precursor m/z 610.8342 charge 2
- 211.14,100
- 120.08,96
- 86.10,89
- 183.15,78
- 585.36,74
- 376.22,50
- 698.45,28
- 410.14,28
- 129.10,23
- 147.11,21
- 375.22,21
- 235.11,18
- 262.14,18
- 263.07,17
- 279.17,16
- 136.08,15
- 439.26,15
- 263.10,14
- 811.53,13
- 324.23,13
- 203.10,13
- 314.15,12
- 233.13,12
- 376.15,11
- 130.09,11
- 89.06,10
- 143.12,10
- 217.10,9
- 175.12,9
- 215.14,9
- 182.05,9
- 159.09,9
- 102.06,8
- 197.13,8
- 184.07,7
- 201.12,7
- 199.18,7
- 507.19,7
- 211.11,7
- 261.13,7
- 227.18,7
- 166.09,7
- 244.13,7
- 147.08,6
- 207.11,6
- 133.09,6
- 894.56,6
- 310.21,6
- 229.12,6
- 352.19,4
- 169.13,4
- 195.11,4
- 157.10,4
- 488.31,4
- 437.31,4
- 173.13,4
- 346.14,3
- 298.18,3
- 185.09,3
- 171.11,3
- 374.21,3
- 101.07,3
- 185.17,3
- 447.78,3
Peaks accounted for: 211.14 -> int(LP), 120.08 -> imm(F), 86.10 -> imm(L/I), 183.15 -> int(LP-CO), 585.36 -> y5, 698.45 -> y6, 410.14 -> b3, 129.10 -> y1-H2O, 147.11 -> y1, 375.22 -> y3, 235.11 -> a2, 262.14 -> y2, 263.07 -> int(DM[Oxidation]), 439.26 -> int(PLLD), 263.10 -> b2, 811.53 -> y7, 324.23 -> int(LLP), 233.13 -> int(M[Oxidation]L-CO), 376.15 -> int(DM[Oxidation]L), 130.09 -> y1-NH3, 201.12 -> int(LD-CO), 199.18 -> int(LL-CO), 261.13 -> int(M[Oxidation]L), 227.18 -> int(LL), 244.13 -> y2-H2O, 894.56 -> y8-CH4SO, 229.12 -> int(LD), 488.31 -> y4, 437.31 -> int(LLPL), 346.14 -> b3-CH4SO, 374.21 -> int(M[Oxidation]LL)
ID: FDM[Oxidation]LLPLLDK
ID confidence: secure, 99%
PTMs: oxidation on M3 | Molecular formula: C57H93N11O16S | Calculated monoisotopic mass: 1219.6522 Da | Error: +1.3 ppm | Share of listed intensity explained: 73% | Cleavages seen: 8 of 9 | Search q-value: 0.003 | Precursor neutral mass: 1219.654 Da

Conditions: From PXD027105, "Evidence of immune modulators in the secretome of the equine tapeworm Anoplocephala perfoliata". Experimental condition: organism: Anoplocephala perfoliata; material: excretory-secretory products (culture supernatant of adult worms); medium: supplemented DMEM; time: 5 h in vitro maintenance. Cleavage enzyme: trypsin. Note that the instrument was Q Exactive HF.